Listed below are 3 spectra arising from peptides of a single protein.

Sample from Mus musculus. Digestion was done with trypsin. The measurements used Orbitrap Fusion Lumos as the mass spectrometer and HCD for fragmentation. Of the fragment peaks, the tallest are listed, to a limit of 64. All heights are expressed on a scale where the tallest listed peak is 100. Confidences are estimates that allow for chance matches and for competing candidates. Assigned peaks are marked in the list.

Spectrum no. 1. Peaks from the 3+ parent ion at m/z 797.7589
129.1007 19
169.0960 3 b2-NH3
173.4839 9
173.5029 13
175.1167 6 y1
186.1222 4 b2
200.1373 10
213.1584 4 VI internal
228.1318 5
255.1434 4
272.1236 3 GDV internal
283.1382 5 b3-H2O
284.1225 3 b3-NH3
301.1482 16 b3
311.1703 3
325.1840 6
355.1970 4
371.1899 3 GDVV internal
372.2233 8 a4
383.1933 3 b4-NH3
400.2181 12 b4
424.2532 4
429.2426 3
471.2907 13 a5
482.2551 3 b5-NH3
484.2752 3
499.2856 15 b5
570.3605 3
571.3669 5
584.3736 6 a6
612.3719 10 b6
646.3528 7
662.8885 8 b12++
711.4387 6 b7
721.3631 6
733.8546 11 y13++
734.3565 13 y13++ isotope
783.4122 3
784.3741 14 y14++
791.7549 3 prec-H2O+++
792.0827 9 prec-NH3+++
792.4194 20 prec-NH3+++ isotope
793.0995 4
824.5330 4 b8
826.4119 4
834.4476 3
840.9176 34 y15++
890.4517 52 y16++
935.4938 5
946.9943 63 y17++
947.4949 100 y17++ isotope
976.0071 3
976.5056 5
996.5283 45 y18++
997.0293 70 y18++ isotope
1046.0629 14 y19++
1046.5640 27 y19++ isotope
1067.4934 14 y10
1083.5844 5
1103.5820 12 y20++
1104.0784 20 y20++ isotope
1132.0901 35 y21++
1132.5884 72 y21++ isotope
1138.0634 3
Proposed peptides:
#1 KGDVVIVLTGWRPGSGFTNTMR (confidence 0.99)

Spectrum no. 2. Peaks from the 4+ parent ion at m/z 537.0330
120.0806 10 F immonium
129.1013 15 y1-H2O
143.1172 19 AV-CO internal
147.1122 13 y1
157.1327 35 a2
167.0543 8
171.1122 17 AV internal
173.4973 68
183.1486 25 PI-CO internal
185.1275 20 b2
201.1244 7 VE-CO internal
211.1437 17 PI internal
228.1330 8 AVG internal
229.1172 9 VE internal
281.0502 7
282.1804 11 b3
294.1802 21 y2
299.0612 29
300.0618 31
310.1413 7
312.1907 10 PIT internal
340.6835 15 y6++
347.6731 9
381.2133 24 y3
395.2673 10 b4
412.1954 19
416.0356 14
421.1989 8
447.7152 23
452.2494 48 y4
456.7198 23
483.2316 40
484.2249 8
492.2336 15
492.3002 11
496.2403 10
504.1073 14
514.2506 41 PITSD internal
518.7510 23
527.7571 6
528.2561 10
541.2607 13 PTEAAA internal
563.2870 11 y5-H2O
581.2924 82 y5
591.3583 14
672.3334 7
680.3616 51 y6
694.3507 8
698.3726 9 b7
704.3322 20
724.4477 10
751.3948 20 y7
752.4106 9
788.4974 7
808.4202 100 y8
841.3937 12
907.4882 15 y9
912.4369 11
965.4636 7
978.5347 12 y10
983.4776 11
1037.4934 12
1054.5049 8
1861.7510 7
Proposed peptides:
#1 LAPITSDPTEAAAVGAVEASFK (confidence 0.99)

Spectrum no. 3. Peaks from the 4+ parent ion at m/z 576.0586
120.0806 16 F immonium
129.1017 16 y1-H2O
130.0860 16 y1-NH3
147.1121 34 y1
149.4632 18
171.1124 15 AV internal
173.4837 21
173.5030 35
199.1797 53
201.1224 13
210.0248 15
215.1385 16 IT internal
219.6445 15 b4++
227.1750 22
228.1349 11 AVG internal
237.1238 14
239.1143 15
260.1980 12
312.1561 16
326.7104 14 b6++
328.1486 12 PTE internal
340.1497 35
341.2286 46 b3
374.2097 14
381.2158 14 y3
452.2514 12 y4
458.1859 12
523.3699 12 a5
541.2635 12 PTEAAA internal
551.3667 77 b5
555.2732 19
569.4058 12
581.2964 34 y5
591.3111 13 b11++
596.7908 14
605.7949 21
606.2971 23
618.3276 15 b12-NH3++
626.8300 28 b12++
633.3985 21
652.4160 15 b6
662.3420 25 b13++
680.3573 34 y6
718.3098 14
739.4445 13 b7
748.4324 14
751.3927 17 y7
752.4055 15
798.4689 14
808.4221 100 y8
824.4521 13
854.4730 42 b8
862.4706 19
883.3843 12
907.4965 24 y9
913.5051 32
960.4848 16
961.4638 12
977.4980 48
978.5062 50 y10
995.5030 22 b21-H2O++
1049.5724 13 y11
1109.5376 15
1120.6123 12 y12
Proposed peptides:
#1 RLAPITSDPTEAAAVGAVEASFK (confidence 0.99)

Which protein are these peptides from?
Pyruvate kinase PKM (Pkm, P52480).

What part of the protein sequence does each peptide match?
RLAPITSDPTEAAAVGAVEASFK (400-422), LAPITSDPTEAAAVGAVEASFK (401-422), KGDVVIVLTGWRPGSGFTNTMR (505-526).

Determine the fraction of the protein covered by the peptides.
That is 45 of 531 residues, so 8%.